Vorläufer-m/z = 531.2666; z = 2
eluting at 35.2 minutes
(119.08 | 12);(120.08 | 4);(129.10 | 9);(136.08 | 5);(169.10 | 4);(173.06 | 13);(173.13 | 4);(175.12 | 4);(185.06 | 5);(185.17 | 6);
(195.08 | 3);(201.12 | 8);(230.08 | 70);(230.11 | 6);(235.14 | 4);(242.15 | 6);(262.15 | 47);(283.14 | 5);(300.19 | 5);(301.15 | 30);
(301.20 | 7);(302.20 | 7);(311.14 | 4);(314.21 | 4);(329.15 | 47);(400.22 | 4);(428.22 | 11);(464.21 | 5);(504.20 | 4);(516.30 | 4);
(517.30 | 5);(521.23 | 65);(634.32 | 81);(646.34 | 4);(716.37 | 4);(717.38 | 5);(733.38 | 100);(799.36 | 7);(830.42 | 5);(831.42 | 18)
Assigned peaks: 175.12 [y1 +R] | 262.15 [y2 +S] | 464.21 [y4 +SD] | 521.23 [y5 +G] | 634.32 [y6 +I] | 733.38 [y7 +V] | 173.06 [b2 +DG] | 230.08 [b3 +G] | 329.15 [b4 +V] | 428.22 [b5 +V] | 504.20 [y5-NH3] | 311.14 [b4-H2O] | 301.15 [a4] | 400.22 [a5]
Peptide matches:
1) DGGVVIGSDSR: confident
Cleavages seen: 8 of 10 | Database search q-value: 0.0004 | From protein: Proteasome subunit beta (psmb9a, Q9PUS3) | Organism: Danio rerio | Termini: one end was not made by the enzyme | Residues the ladder does not order: D1-G2, S8-D9

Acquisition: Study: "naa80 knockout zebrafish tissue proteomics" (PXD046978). In terms of species, the sample is from Danio rerio. Conditions of this sample: material: gut; genotype: wild type. Proteolytic enzyme: trypsin. The instrument in this experiment was Orbitrap Exploris 480; ions were fragmented by HCD.